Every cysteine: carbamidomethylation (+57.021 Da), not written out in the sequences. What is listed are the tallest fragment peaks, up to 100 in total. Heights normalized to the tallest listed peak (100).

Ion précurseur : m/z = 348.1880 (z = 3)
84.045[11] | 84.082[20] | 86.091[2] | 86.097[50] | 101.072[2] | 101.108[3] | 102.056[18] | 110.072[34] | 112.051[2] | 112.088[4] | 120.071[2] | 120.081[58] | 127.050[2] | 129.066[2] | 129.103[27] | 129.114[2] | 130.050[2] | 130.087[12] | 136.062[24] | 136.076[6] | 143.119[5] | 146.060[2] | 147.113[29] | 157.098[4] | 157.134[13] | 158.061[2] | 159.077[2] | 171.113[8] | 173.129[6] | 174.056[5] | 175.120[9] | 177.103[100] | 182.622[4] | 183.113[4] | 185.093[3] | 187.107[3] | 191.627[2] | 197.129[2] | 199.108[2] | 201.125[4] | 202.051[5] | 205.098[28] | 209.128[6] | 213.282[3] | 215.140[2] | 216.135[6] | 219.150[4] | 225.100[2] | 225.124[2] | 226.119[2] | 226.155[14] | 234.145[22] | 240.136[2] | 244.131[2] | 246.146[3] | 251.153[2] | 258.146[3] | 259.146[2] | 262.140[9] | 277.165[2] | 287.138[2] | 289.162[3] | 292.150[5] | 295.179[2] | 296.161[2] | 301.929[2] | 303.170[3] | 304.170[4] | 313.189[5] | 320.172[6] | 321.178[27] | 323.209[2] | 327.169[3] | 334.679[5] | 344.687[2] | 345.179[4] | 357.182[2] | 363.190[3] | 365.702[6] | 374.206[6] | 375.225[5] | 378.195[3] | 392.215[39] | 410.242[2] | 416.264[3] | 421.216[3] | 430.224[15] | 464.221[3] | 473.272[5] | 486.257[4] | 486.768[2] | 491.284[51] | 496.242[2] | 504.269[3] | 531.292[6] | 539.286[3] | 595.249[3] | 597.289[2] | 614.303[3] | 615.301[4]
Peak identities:
147.113  y1 +K
262.140  y2 +D
375.225  y3 +L
504.269  y4 +E
226.155  b2 +KP
313.189  b3 +S
157.098  b3(2+)
410.242  b4 +P
539.286  b5 +E
129.103  y1-H2O
130.087  y1-NH3
244.131  y2-H2O
486.257  y4-H2O
615.301  y5-H2O
209.128  b2-NH3
295.179  b3-H2O
296.161  b3-NH3
101.108  a1
84.045  immonium E-H2O
84.082  immonium K-NH3
86.097  immonium L/I
102.056  immonium E
First choice: KPSPEELDK
ID confidence: highly likely, 90%
PTMs: none
Elemental formula: C45H75N11O17
Error: +7.6 ppm
Share of listed intensity explained: 27%
Source protein: Ubiquitin-associated domain-containing protein 1 (UBAC1, Q9BSL1)
Location: 330-338
Species: Homo sapiens

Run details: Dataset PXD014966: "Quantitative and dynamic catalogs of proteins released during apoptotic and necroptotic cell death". Organism: Homo sapiens. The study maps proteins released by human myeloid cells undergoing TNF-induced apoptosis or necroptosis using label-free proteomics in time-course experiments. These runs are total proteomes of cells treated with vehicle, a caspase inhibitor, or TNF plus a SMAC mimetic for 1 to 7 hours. Sample details: treatment: vehicle (DMSO); time: 7 h; method: label-free. Protease: trypsin. Fragmentation by HCD.